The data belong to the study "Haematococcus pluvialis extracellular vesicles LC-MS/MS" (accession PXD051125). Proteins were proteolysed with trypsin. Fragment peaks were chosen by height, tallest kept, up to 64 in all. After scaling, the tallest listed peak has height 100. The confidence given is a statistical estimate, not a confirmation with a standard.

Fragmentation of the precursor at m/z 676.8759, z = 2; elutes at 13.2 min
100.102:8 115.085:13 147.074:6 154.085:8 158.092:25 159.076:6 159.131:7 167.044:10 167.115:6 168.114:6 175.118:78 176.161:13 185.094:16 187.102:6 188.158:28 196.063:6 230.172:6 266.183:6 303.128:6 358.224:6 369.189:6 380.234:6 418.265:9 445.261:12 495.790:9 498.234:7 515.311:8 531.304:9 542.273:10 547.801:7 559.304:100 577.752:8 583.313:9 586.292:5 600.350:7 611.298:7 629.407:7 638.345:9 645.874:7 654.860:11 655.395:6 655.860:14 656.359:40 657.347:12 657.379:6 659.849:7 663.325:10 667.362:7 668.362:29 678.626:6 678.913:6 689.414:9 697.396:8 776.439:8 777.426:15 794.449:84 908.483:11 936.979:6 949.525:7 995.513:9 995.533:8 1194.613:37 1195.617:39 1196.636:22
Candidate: (+229.16)-GASNPPPVGATR - almost certain, 99%
Formula: C55[13C]4H98N17[15N]O18
Calculated mass: 1351.7411 Da
Mass error: -2.8 ppm
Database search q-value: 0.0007
Residues the ladder does not order: G1-A2, P7-V8, G9-T11
Peaks accounted for: [(158.092, "y_1-NH3"), (159.076, "internal AS"), (175.118, "y_1"), (358.224, "b_2"), (445.261, "b_3"), (531.304, "a_4"), (542.273, "b_4-NH3"), (559.304, "b_4"), (583.313, "y_6-NH3"), (600.350, "y_6"), (638.345, "b_5-H2O"), (656.359, "b_5"), (668.362, "p-NH3^2"), (697.396, "y_7"), (776.439, "y_8-H2O"), (777.426, "y_8-NH3"), (794.449, "y_8"), (908.483, "y_9"), (949.525, "b_8"), (995.533, "y_10")]